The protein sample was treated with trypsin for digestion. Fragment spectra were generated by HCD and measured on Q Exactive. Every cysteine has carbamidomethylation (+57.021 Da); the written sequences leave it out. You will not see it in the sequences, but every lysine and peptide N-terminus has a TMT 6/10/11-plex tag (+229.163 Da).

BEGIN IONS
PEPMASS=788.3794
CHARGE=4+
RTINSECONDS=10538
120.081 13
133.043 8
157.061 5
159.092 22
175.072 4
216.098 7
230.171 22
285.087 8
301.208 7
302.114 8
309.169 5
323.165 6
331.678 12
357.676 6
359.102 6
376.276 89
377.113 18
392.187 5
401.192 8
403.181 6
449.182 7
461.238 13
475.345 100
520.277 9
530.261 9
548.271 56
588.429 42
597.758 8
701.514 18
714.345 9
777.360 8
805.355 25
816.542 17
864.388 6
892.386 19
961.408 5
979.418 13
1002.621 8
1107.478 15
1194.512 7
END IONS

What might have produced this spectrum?
ACSPCSSQSSSSGICTDFWDLLVK [secure]

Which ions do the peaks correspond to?
475.35 y(2), 376.28 y(1), 548.27 b(3), 588.43 y(3), 805.36 b(5), 159.09 immonium W, 230.17 tag ion, 892.39 b(6), 701.51 y(4), 377.11 internal CTD, 816.54 y(5), 1107.48 b(8), 120.08 immonium F, 979.42 b(7), 461.24 b(2), 530.26 b(3)-H2O, 520.28 a(3), 777.36 a(5), 133.04 immonium C(cam), 302.11 internal WD, 1002.62 y(6), 216.10 internal SQ, 301.21 b(1), 1194.51 b(9), 449.18 internal DFW, 359.10 internal CTD-H2O, 864.39 a(6), 157.06 internal SS-H2O, 961.41 b(7)-H2O, 175.07 internal SS

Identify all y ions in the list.
y1, y2, y3, y4, y5 and y6.

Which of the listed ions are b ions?
b1, b2, b3, b5, b6, b7, b8 and b9.

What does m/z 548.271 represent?
The signal at m/z 548.271 is annotated b(3): the first 3 residues (ACS), charge 1+.